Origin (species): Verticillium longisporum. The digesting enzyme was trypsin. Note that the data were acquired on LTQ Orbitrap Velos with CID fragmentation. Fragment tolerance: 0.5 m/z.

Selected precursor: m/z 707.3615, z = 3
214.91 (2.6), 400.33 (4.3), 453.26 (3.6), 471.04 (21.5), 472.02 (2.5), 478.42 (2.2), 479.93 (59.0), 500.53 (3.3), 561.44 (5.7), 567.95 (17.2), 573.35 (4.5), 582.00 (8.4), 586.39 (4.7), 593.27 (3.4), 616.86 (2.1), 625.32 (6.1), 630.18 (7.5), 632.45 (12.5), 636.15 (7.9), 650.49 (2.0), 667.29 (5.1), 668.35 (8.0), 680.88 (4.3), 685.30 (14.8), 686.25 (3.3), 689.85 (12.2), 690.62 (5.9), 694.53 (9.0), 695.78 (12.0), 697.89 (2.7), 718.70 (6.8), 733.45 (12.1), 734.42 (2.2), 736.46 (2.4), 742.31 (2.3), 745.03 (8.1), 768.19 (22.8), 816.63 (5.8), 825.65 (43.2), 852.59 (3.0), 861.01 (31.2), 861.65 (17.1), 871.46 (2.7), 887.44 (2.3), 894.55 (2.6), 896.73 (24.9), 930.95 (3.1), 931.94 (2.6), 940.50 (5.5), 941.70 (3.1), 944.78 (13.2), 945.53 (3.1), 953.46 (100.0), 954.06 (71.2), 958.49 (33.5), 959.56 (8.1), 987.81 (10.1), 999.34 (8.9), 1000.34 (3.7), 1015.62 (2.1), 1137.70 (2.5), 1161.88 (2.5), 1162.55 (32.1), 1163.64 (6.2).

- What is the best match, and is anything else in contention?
  * TLNAADVGEKYPQTPM[+15.9949]QIK (secure, 99%)

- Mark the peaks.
  400.33  b4+
453.26  b5-H2O+
471.04  b5+
472.02  b5+ iso1
479.93  y8++
500.53  b10++
561.44  y9++
582.00  b11++
586.39  b6+
625.32  y10++
632.45  y5+
667.29  b7-H2O+
668.35  b7-NH3+
685.30  b7+
686.25  b7+ iso1
689.85  y11++
694.53  b13++
733.45  y6+
734.42  y6+ iso1
742.31  b8+
745.03  b14++
768.19  y13++
825.65  y14++
861.01  y15++
871.46  b9+
896.73  y16++
930.95  b17++
940.50  y8-H2O+
941.70  y8-H2O+ iso1
944.78  y17-H2O++ or y17-NH3++
953.46  y17++
958.49  y8+
959.56  y8+ iso1
987.81  b18++
999.34  b10+
1000.34  b10+ iso1
1162.55  b11+
1163.64  b11+ iso1

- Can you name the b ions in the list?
  b4, b5, b6, b7, b8, b9, b10, b11, b13, b14, b17 and b18.

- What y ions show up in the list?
  y5, y6, y8, y9, y10, y11, y13, y14, y15, y16 and y17.